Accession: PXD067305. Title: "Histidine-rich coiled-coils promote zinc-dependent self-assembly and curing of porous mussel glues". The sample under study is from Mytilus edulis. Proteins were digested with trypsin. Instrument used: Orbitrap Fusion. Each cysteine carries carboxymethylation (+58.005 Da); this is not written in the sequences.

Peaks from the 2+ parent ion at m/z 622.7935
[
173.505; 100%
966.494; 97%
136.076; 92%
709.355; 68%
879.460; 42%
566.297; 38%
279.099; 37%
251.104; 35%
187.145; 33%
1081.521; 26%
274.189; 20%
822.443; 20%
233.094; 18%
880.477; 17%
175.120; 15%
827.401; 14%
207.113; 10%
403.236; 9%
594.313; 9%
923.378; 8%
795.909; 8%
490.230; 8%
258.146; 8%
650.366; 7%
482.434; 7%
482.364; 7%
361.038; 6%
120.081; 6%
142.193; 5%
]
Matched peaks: y1 at 175.120; y2 at 274.189; y3 at 403.236; y4 at 566.297; y5 at 709.355; y6 at 822.443; y7 at 879.460; y8 at 966.494; y9 at 1081.521; b2 at 279.099; a2 at 251.104; internal SGL at 258.146; Y immonium at 136.076
Assignment: YDSGLE(+14.02)YEVR
Confidence: 0.90
Modifications: methylation on E6; Molecular formula: C55H81N13O20; Calculated monoisotopic mass: 1243.5721 Da; Precursor error: +0.3 ppm; Bond coverage: 9 of 9; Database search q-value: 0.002; Source protein: Transgelin (MEDL_50287, A0A8S3UAI8); Position in protein: 50-59; Organism: Mytilus edulis